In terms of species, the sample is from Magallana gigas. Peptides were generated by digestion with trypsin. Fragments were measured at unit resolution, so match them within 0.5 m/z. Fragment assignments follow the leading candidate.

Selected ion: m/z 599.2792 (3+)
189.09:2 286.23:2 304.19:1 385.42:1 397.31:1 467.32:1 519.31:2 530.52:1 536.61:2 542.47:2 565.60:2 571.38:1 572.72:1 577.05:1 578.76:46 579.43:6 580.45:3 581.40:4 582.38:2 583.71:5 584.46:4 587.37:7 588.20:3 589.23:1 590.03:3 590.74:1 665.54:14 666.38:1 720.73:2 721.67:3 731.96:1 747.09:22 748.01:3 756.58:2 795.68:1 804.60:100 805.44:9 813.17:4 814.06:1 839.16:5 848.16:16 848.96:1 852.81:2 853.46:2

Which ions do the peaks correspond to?
y9 2+ 583.71, y11 2+ +YY 747.09, y12 2+ +D 804.60, y13 2+ +S 848.16, y10 2+ or y5 665.54

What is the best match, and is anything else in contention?
TSDYYEMIKDDLFR (0.99)

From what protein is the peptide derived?
Interferon-induced protein 44 (CGI_10010773, K1QW14), residues 168 to 181; the same sequence is also encoded elsewhere (other genes: 8).